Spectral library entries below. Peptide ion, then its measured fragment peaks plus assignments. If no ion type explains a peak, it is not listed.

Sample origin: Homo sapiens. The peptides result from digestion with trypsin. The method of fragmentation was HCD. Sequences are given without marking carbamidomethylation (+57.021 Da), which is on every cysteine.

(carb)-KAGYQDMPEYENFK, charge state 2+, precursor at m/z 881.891
-----
129.10: 7 = y1-H2O
130.09: 2 = y1-NH3
136.08: 20 = imm(Y)
144.11: 12 = a1
147.11: 6 = y1
193.10: 12 = GY-CO internal
215.15: 8 = a2
221.09: 5 = GY internal
226.12: 16 = b2-NH3
227.10: 5 = PE internal
243.15: 14 = b2
244.09: 9 = QD internal
264.13: 1 = YQ-CO internal
283.14: 26 = b3-NH3
292.13: 8 = YQ internal
294.18: 9 = y2
300.17: 10 = b3
349.15: 6 = GYQ internal
390.17: 6 = PEY internal
391.20: 3 = y3-NH3
407.16: 7 = YQD internal
408.22: 19 = y3
420.19: 5 = AGYQ internal
435.24: 10 = a4
446.20: 6 = b4-NH3
463.23: 8 = b4
463.72: 3 = y7^2
537.27: 15 = y4
574.26: 5 = b5-NH3
591.29: 2 = b5
633.25: 2 = PEYEN internal
642.27: 2 = y10-NH3^2
689.29: 9 = b6-NH3
700.33: 20 = y5
706.32: 2 = b6
752.31: 2 = y12-NH3^2
780.32: 5 = PEYENF internal
820.33: 5 = b7-NH3
829.38: 5 = y6
837.36: 2 = b7
908.41: 6 = y7-H2O
909.40: 7 = y7-NH3
926.42: 100 = y7
1057.47: 27 = y8
1154.50: 2 = y9-H2O
1155.48: 3 = y9-NH3
1172.49: 37 = y9
1282.55: 3 = y10-H2O
1283.53: 19 = y10-NH3
1300.55: 21 = y10
1463.61: 6 = y11
1502.64: 2 = y12-H2O
1520.63: 19 = y12
1591.68: 5 = y13
-----
Est. probability: 0.99

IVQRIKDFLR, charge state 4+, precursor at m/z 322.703
-----
120.08: 5 = imm(F)
157.11: 2 = y1-H2O
158.09: 2 = y1-NH3
175.12: 48 = y1
185.17: 57 = a2
213.16: 10 = b2
228.13: 4 = VQ internal
235.11: 12 = DF-CO internal
263.10: 4 = DF internal
285.17: 5 = QR internal
288.20: 36 = y2
359.22: 5 = y8^3
384.23: 14 = VQR internal
392.24: 33 = y9^3
398.29: 13 = RIK internal
435.27: 100 = y3
474.30: 10 = y7^2
474.80: 11 = y7^2 iso1
497.32: 9 = b4
513.32: 3 = RIKD internal
526.35: 35 = QRIK internal
529.81: 10 = y8-NH3^2
538.32: 29 = y8^2
550.30: 100 = y4
678.39: 12 = y5
-----
Est. probability: 0.99